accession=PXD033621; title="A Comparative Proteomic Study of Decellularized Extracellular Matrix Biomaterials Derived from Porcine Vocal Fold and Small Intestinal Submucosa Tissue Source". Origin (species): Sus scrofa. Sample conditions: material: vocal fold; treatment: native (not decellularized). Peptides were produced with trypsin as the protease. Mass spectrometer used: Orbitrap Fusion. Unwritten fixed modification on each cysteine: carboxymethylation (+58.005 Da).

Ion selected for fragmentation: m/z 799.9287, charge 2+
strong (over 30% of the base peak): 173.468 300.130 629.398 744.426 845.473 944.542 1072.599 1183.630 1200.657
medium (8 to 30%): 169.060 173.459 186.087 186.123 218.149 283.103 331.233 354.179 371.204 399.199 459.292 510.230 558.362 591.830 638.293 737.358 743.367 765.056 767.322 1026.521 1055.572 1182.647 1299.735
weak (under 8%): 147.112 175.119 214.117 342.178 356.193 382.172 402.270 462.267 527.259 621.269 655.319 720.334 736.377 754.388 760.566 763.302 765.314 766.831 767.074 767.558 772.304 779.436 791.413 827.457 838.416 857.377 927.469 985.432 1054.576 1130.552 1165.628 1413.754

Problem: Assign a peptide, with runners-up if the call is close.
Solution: GQNVQQVTN[Deamidated]AVGALAK
Reliability: 99%

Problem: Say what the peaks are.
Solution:
147.112 → y1
169.060 → b2-NH3
186.087 → b2
186.123 → int. NV-CO
214.117 → int. NV
218.149 → y2
283.103 → b3-NH3
300.130 → b3
331.233 → y3
342.178 → int. QNV
356.193 → int. VQQ
371.204 → a4
382.172 → b4-NH3
399.199 → b4
402.270 → y4
459.292 → y5
510.230 → b5-NH3
527.259 → b5
558.362 → y6
591.830 → y12-H2O++
629.398 → y7
638.293 → b6-NH3
655.319 → b6
736.377 → b7-H2O
737.358 → b7-NH3
744.426 → y8
754.388 → b7
791.413 → parent-NH3++
827.457 → y9-H2O
838.416 → b8-NH3
845.473 → y9
944.542 → y10
1054.576 → y11-H2O
1055.572 → y11-NH3
1072.599 → y11
1182.647 → y12-H2O
1183.630 → y12-NH3
1200.657 → y12
1299.735 → y13
1413.754 → y14